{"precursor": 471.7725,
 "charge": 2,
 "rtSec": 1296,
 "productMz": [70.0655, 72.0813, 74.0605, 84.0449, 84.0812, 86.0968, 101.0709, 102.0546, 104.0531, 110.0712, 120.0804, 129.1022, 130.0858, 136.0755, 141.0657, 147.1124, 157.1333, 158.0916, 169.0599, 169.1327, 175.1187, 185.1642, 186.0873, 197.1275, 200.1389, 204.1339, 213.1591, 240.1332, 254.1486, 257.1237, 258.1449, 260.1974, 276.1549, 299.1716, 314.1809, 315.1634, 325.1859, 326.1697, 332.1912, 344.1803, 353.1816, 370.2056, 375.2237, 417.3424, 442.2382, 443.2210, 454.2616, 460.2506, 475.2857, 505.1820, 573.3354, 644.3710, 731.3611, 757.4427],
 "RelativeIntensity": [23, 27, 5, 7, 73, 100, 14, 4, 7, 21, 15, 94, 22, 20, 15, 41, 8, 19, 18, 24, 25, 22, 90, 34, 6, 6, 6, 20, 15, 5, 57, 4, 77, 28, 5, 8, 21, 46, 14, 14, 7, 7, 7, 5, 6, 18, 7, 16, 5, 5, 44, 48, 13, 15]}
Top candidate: ANLAIQQGK
Confidence: 99%
Modified residues: none
Mass error: +1.1 ppm
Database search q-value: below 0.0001
Source protein: AAA+ ATPase domain-containing protein (A0A7M7H7B5)
Position in protein: 3185-3193
Organism: Nasonia vitripennis
Neutral mass: 941.530 Da
Order not fixed by the main ion series: A1-N2
Peak assignments:
84.0449: imm(Q-NH3)
84.0812: imm(K-NH3)
86.0968: imm(L/I)
101.0709: imm(Q)
129.1022: y1-H2O
130.0858: y1-NH3
147.1124: y1
158.0916: a2
169.0599: b2-NH3
186.0873: b2
204.1339: y2
257.1237: internal QQ
299.1716: b3
314.1809: y6-NH3²⁺
315.1634: y3-NH3
332.1912: y3
353.1816: b4-NH3
370.2056: b4
442.2382: y4-H2O
443.2210: y4-NH3
460.2506: y4
573.3354: y5
644.3710: y6

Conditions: The sample was sourced from Nasonia vitripennis. Enzymatic digestion was performed using trypsin. The measurements were made on Q Exactive HF.